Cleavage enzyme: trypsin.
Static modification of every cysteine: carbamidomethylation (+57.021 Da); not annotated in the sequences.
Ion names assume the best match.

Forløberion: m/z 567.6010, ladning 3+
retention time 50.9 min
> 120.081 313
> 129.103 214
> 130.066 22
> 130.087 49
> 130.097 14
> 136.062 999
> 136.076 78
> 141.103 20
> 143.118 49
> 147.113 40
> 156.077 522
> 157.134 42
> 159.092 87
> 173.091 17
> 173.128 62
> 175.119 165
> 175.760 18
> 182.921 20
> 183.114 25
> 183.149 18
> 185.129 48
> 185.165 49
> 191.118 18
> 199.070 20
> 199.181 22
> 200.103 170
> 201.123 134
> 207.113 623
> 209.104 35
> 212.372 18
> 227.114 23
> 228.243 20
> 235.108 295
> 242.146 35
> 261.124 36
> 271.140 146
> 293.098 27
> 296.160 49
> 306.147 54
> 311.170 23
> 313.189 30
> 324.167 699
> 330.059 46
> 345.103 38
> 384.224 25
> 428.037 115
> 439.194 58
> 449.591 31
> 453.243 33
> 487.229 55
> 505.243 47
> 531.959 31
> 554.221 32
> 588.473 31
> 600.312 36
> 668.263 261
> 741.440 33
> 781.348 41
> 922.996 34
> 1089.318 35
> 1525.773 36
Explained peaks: 156.077 = y1 | 227.114 = y2 | 324.167 = y3 | 439.194 = y4 | 554.221 = y5 | 668.263 = y6 | 781.348 = y7 | 235.108 = b2 | 306.147 = b3 | 505.243 = b5 | 209.104 = y2-H2O | 487.229 = b5-H2O | 600.312 = b6-H2O | 207.113 = a2 | 157.134 = int AL-CO | 173.128 = int SI-CO | 183.114 = int SI-H2O | 185.129 = int AL | 200.103 = int AQ | 201.123 = int SI | 271.140 = int AQA | 313.189 = int QAL | 345.103 = int NDD | 384.224 = int AQAL | 120.081 = imm F
Assignment: SFAQALQSSINDDPAH
Conf.: 99%
Runners-up: none
Formula: C72H109N21O27
Monoisotopic mass: 1699.7802 Da
Precursor error: +0.6 ppm
Intensity explained: 60%
Bonds covered: 10 of 15
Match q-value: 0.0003
Residues whose order the peaks leave open: S1-F2, Q4-A5, L6-S9